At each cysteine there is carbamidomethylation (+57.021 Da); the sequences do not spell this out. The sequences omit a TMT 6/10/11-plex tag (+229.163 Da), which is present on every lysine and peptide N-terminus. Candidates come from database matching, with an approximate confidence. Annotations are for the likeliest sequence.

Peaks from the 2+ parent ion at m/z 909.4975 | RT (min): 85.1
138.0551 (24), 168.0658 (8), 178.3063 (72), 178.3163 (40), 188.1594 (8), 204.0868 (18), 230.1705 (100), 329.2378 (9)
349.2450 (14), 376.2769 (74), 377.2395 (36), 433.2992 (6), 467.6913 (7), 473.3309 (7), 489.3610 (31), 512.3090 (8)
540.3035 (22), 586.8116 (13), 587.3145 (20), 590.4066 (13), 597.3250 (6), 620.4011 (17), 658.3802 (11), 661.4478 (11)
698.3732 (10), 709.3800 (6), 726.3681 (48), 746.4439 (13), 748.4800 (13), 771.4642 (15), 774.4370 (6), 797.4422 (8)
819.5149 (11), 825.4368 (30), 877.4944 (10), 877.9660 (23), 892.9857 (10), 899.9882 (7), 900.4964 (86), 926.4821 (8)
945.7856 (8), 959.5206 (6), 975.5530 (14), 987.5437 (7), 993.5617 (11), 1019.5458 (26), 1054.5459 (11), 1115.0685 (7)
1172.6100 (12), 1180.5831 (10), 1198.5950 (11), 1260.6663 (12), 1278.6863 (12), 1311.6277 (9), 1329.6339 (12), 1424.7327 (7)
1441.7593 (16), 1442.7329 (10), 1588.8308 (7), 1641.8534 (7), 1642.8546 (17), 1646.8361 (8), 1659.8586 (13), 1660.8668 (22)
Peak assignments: 376.2769 [y1] | 489.3610 [y2] | 993.5617 [y6] | 1278.6863 [y9] | 1441.7593 [y10] | 377.2395 [b1] | 540.3035 [b2] | 597.3250 [b3] | 726.3681 [b4] | 825.4368 [b5] | 926.4821 [b6] | 1054.5459 [b7] | 1329.6339 [b9] | 1442.7329 [b10] | 746.4439 [y4-H2O] | 975.5530 [y6-H2O] | 1311.6277 [b9-H2O] | 349.2450 [a1] | 512.3090 [a2] | 698.3732 [a4] | 797.4422 [a5] | 877.4944 [p-CH4SO^2] | 900.4964 [p-H2O^2] | 230.1705 [whole tag]
Top candidate: FYGEVTQQM[+15.9949]LK
Est. probability: 0.99
Monoisotopic mass: 1816.9799 Da
Precursor error: +0.3 ppm
Backbone bonds with an ion: 9 of 10
From protein: Phosphoribulokinase, chloroplastic (At1g32060, P25697)
Measured neutral mass: 1816.980 Da
Stretches of unproven order: Q8-M9

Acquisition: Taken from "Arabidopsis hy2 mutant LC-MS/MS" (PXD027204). Source species: Arabidopsis thaliana. The enzyme used for digestion was trypsin. Precursors were fragmented using HCD; instrument: Orbitrap Fusion Lumos.